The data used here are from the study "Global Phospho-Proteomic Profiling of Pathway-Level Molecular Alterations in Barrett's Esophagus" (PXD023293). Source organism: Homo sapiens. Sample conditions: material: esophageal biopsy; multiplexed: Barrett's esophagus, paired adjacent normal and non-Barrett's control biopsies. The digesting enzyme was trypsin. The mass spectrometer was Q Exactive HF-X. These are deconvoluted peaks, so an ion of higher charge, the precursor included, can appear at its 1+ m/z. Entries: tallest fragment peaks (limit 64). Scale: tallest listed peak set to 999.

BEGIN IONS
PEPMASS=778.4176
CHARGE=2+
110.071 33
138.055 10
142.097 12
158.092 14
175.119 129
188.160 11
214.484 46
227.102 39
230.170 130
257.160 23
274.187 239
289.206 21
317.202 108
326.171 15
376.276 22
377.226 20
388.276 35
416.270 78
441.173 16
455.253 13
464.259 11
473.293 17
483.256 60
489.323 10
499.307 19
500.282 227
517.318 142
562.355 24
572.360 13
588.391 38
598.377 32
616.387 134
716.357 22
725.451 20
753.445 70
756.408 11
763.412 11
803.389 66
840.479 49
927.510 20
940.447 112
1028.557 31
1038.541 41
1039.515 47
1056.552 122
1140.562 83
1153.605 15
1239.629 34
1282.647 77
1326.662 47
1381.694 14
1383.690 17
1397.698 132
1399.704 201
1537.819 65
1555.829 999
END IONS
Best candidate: [+229.1629]-SVTVHSSEPEVR - 99%
Molecular formula: C63[13C]4H111N18[15N]O23; Mass error: +0.1 ppm; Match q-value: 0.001; Precursor neutral mass: 1554.821 Da
Matched peaks:
y1	175.119
y2	274.187
y4	500.282
y6	716.357
y7	803.389
y8	940.447
y9	1039.515
y10	1140.562
y11	1239.629
b1	317.202
b2	416.270
b3	517.318
b4	616.387
b5	753.445
b6	840.479
b7	927.510
b7^2	464.259
b8	1056.552
b9	1153.605
b10	1282.647
y1-NH3	158.092
y2-NH3	257.160
y4-NH3	483.256
b3-H2O	499.307
b4-H2O	598.377
b7-H2O^2	455.253
b8-H2O	1038.541
a1	289.206
a2	388.276
a3	489.323
a4	588.391
a5	725.451
a8	1028.557
prec	1555.829
EP internal	227.102
PEV internal	326.171
HSSE internal	441.173
immonium H	110.071
whole tag	230.170